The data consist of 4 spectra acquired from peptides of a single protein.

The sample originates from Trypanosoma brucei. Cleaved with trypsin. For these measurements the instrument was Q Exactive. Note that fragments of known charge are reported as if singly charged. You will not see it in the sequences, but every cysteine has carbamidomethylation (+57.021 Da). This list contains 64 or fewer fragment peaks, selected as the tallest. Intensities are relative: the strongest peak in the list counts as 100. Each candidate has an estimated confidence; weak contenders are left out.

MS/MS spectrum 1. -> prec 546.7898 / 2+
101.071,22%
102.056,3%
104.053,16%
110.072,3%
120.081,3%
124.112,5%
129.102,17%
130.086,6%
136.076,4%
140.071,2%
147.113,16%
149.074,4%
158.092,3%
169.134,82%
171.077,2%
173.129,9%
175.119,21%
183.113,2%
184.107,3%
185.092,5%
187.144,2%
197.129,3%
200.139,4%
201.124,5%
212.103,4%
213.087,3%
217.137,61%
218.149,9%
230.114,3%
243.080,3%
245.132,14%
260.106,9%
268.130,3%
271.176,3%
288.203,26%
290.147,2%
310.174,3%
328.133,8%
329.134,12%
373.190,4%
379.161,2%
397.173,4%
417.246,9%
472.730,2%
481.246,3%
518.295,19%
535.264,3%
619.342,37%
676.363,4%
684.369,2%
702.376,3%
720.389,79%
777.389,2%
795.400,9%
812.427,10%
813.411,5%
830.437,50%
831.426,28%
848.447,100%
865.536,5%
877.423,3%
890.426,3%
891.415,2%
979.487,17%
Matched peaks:
* 175.119 = y1 +R
* 288.203 = y2 +L
* 417.246 = y3 +E
* 518.295 = y4 +T
* 619.342 = y5 +T
* 310.174 = y5++
* 720.389 = y6 +T
* 848.447 = y7 +Q
* 979.487 = y8 +M
* 245.132 = b2 +LM
* 373.190 = b3 +Q
* 158.092 = y1-NH3
* 271.176 = y2-NH3
* 702.376 = y6-H2O
* 830.437 = y7-H2O
* 831.426 = y7-NH3
* 481.246 = y8-H2O++
* 217.137 = a2
* 212.103 = internal QT-H2O
* 230.114 = internal QT
* 260.106 = internal MQ
* 101.071 = immonium Q
* 102.056 = immonium E
* 104.053 = immonium M
Leading candidate: LMQTTTELR, probability 99%

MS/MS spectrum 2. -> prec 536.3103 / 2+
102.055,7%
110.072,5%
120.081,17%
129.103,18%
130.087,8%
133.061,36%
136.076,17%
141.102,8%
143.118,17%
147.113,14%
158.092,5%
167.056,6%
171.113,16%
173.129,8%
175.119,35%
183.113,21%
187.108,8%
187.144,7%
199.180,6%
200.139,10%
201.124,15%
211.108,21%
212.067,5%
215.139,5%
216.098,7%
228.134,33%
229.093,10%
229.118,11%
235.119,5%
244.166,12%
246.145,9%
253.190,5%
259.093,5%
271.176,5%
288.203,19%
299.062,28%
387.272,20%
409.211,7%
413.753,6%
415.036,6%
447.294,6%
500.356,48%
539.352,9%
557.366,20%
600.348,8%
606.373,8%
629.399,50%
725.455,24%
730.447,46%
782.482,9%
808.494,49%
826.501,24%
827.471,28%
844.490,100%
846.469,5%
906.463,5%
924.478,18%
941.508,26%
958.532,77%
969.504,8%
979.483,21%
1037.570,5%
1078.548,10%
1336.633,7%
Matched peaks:
* 175.119 = y1 +R
* 288.203 = y2 +L
* 387.272 = y3 +V
* 500.356 = y4 +L
* 629.399 = y5 +E
* 730.447 = y6 +T
* 844.490 = y7 +N
* 958.532 = y8 +N
* 228.134 = b2 +IN
* 158.092 = y1-NH3
* 271.176 = y2-NH3
* 827.471 = y7-NH3
* 941.508 = y8-NH3
* 211.108 = b2-NH3
* 200.139 = a2
* 216.098 = internal NT
* 229.093 = internal NN
* 102.055 = immonium E
Leading candidate: INNTELVLR, probability 99%

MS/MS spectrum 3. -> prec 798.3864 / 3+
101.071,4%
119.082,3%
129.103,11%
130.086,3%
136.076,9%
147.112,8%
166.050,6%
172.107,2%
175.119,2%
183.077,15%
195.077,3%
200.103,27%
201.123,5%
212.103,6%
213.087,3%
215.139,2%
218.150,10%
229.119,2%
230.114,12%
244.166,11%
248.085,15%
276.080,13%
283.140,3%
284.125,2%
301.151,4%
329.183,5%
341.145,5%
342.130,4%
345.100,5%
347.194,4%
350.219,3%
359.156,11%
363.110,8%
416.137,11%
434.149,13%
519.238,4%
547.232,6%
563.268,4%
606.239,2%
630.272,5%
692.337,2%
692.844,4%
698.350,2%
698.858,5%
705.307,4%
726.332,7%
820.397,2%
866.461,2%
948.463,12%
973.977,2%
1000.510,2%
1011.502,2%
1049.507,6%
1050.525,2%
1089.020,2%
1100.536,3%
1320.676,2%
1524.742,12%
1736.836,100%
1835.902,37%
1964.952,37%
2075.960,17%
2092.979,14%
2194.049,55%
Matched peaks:
* 147.112 = y1 +K
* 218.150 = y2 +A
* 347.194 = y3 +E
* 563.268 = y5 +TD
* 726.332 = y6 +Y
* 1011.502 = y9 +TLA
* 698.350 = y12++ +LRD
* 1524.742 = y13 +E
* 820.397 = y14++ +D
* 1736.836 = y15 +P
* 1835.902 = y16 +V
* 1964.952 = y17 +E
* 2092.979 = y18 +Q
* 2194.049 = y19 +T
* 200.103 = b2 +AQ
* 301.151 = b3 +T
* 129.103 = y1-H2O
* 130.086 = y1-NH3
* 201.123 = y2-NH3
* 329.183 = y3-H2O
* 973.977 = y17-H2O++
* 2075.960 = y18-NH3
* 1089.020 = y19-NH3++
* 183.077 = b2-NH3
* 283.140 = b3-H2O
* 284.125 = b3-NH3
* 172.107 = a2
* 212.103 = internal QT-H2O
* 213.087 = internal PD
* 215.139 = internal TL
* 229.119 = internal EV
* 230.114 = internal QT
* 341.145 = internal TQE-H2O
* 342.130 = internal PDE
* 359.156 = internal TQE
* 101.071 = immonium Q
* 136.076 = immonium Y
Leading candidate: AQTQEVPDELRDTLAYTDEAK, probability 99%

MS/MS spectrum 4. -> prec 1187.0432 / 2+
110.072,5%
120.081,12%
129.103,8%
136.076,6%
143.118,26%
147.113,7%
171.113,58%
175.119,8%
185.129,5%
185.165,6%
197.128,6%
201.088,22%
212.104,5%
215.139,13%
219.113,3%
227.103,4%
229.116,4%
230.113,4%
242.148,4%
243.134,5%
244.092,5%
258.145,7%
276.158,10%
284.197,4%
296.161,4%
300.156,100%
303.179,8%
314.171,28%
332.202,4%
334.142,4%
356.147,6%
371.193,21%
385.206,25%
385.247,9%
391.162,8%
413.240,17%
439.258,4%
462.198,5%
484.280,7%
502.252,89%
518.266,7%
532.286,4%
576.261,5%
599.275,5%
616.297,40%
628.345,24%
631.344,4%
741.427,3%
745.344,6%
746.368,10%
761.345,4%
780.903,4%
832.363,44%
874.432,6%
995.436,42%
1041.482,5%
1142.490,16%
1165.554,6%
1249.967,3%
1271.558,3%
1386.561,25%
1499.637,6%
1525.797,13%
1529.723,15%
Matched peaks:
* 147.113 = y1 +K
* 276.158 = y2 +E
* 502.252 = y4 +PE
* 616.297 = y5 +N
* 745.344 = y6 +E
* 832.363 = y7 +S
* 995.436 = y8 +Y
* 1142.490 = y9 +F
* 1271.558 = y10 +E
* 1386.561 = y11 +D
* 1499.637 = y12 +I
* 171.113 = b2 +VA
* 300.156 = b3 +E
* 413.240 = b4 +I
* 484.280 = b5 +A
* 631.344 = b6 +F
* 746.368 = b7 +D
* 874.432 = b8 +Q
* 129.103 = y1-H2O
* 258.145 = y2-H2O
* 599.275 = y5-NH3
* 143.118 = a2
* 385.247 = a4
* 185.129 = internal IA
* 201.088 = internal AE
* 212.104 = internal NP
* 215.139 = internal EI-CO
* 219.113 = internal AF
* 227.103 = internal PE
* 242.148 = internal QI
* 243.134 = internal EI
* 244.092 = internal DQ
* 296.161 = internal AEI-H2O
* 314.171 = internal AEI
* 334.142 = internal AFD
* 356.147 = internal PEE
* 391.162 = internal FDQ
* 462.198 = internal AFDQ
* 120.081 = immonium F
* 136.076 = immonium Y
Leading candidate: VAEIAFDQIDEFYSENPEEK, probability 99%

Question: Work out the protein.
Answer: DUF4201 domain-containing protein (Tb11.02.0210, Q386P9).

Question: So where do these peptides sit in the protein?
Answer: LMQTTTELR (50-58), AQTQEVPDELRDTLAYTDEAK (173-193), INNTELVLR (194-202), VAEIAFDQIDEFYSENPEEK (299-318).

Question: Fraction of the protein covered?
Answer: 59 of its 461 residues (13%).